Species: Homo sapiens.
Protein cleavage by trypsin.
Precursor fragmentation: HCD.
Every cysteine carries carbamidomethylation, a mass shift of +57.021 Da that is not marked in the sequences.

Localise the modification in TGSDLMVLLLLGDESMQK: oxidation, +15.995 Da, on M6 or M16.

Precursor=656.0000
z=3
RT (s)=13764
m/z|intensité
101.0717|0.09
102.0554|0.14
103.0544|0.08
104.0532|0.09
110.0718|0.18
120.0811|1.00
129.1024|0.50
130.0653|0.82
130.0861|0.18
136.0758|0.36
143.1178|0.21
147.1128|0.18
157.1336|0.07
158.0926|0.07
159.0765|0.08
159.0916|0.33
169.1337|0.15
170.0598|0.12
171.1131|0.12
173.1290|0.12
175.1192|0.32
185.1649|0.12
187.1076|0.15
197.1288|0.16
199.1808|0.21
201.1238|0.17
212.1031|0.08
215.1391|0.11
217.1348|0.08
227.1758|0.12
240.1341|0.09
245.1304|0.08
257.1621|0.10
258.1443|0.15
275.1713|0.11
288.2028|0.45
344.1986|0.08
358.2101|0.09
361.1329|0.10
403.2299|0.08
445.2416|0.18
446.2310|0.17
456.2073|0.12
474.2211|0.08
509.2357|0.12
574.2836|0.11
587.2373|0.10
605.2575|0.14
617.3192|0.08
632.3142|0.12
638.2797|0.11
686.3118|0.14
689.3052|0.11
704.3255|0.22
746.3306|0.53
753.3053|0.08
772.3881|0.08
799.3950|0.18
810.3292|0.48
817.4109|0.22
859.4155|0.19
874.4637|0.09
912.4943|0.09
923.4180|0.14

It is M16, and not M6, that fits b7 at 704.3255, y7 at 810.3292 and b8 at 817.4109. M16 is the site: TGSDLMVLLLLGDESM(ox)QK.

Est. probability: 99%
Explained peaks: Imm-Q = 101.0717, Imm-E = 102.0554, Imm-M = 104.0532, y1-H2O = 129.1024, y1-NH3 = 130.0861, y1 = 147.1128, b2 = 159.0765, y2-H2O = 257.1621, y2-NH3 = 258.1443, y2 = 275.1713, internal LMV = 344.1986, y3-CH4SO = 358.2101, b4 = 361.1329, y4-CH4SO = 445.2416, b5-H2O = 456.2073, b5 = 474.2211, y4 = 509.2357, y5-CH4SO = 574.2836, b6 = 605.2575, y5 = 638.2797, b7-H2O = 686.3118, y6-CH4SO = 689.3052, b7 = 704.3255, y7-CH4SO = 746.3306, y6 = 753.3053, b8-H2O = 799.3950, y7 = 810.3292, b8 = 817.4109, y8-CH4SO = 859.4155, b9-H2O = 912.4943, y8 = 923.4180